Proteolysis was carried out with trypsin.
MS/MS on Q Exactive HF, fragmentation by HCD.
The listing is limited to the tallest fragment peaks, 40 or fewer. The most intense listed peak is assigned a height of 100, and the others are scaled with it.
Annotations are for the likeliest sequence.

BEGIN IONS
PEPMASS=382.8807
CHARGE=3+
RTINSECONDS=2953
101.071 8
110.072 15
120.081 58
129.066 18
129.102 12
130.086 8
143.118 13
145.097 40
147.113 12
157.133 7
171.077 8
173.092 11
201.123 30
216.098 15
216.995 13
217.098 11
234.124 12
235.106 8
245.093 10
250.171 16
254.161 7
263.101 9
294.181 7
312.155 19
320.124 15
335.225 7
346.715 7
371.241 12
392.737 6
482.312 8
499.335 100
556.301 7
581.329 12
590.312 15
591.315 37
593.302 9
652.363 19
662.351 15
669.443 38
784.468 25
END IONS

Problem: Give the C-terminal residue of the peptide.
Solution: Residue: lysine (K).

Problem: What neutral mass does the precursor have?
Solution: First m/z − 1.00728, then × 3: 1145.620 Da.

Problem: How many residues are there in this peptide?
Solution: The peptide has 10 residues.

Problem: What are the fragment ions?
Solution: 147.113 y1 +K | 499.335 y4 +PRV | 250.171 y4(2+) | 669.443 y6 +GL | 335.225 y6(2+) | 784.468 y7 +D | 392.737 y7(2+) | 216.098 b2 +TN | 129.102 y1-H2O | 130.086 y1-NH3 | 482.312 y4-NH3 | 235.106 internal-FD-CO | 254.161 internal-PR | 263.101 internal-FD | 320.124 internal-FDG | 120.081 imm F

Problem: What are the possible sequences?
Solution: TNFDGLPRVK (0.99)

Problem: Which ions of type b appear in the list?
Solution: b2.

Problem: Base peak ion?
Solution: It is y4 at m/z 499.335: the last 4 residues (PRVK), charge 1+.